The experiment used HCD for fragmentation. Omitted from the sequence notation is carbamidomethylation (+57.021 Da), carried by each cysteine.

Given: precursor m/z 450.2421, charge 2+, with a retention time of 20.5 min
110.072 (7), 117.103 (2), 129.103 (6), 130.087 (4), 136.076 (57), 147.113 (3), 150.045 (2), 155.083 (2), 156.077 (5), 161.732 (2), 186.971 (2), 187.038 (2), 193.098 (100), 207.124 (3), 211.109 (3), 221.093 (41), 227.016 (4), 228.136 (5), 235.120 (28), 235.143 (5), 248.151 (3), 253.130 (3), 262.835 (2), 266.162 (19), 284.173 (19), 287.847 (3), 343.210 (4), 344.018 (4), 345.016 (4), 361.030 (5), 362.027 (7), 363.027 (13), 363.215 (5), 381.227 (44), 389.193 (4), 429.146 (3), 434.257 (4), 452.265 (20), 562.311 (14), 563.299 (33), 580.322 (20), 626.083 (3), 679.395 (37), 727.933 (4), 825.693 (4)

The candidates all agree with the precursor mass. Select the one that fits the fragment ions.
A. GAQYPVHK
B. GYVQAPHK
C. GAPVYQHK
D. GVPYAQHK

GYVQAPHK, labeled B. Looking at matched b and y ions, we get 2 for A, 7 for B, 2 for C and 2 for D.

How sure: secure
Fragment ions: imm H (110.072) | y1-H2O (129.103) | y1-NH3 (130.087) | imm Y (136.076) | y1 (147.113) | a2 (193.098) | int PH-CO (207.124) | b2 (221.093) | int VQ (228.136) | int PH (235.120) | y2-H2O (266.162) | y2 (284.173) | y3-H2O (363.215) | y3 (381.227) | y4-H2O (434.257) | y4 (452.265) | y5-NH3 (563.299) | y5 (580.322) | y6 (679.395)